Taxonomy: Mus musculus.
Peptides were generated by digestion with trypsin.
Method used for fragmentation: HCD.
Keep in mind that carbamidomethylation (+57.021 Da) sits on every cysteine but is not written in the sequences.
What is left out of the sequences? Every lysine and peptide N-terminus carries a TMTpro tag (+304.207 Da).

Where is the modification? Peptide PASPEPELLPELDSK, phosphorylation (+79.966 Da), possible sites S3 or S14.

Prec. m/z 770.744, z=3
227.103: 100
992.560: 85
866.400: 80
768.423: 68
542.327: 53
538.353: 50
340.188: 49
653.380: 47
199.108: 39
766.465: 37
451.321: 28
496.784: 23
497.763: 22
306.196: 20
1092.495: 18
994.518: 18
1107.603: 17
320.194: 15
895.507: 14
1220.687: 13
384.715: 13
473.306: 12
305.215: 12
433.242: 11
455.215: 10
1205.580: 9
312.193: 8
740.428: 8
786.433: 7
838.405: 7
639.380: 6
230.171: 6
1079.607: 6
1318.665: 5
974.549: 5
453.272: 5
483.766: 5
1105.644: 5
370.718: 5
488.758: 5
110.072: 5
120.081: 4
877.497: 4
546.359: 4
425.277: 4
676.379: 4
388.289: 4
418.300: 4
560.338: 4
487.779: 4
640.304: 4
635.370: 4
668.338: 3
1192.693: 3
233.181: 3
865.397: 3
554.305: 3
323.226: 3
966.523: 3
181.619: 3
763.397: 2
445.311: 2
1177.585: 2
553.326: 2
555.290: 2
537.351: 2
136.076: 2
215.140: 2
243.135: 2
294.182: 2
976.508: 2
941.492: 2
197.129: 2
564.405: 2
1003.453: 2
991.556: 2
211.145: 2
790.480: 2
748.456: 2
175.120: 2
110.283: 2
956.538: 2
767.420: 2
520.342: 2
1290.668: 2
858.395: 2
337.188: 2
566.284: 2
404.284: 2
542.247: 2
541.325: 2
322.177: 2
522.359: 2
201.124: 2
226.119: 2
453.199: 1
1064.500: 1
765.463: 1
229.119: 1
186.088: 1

PAS[Phospho]PEPELLPELDSK, with S3 as the site. The modification must be on S3, not on S14, to fit y2 at 538.353, b5 at 866.400 and y6 at 992.560.

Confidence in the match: secure
Fragment assignments:
199.108: PE-CO internal
201.124: LD-CO internal
211.145: LP internal
215.140: EL-CO internal
227.103: PE internal
229.119: LD internal
243.135: EL internal
305.215: intact tag
322.177: PEL-H2O internal
340.188: PEL internal
445.311: a2
451.321: y1
453.199: PEPE internal
453.272: PELL internal
455.215: PELD internal
473.306: b2
487.779: y6-H2O^2
496.784: y6^2
520.342: y2-H2O
538.353: y2
542.247: PELDS internal
542.327: b3-H3PO4
553.326: y7^2
566.284: PEPEL internal
635.370: y3-H2O
639.380: b4-H3PO4
640.304: b3
653.380: y3
748.456: y4-H2O
766.465: y4
768.423: b5-H3PO4
838.405: a5
866.400: b5
877.497: y5-H2O
895.507: y5
974.549: y6-H2O
992.560: y6
994.518: b7-H3PO4
1064.500: a7
1092.495: b7
1105.644: y7
1107.603: b8-H3PO4
1177.585: a8
1205.580: b8
1220.687: b9-H3PO4
1290.668: a9
1318.665: b9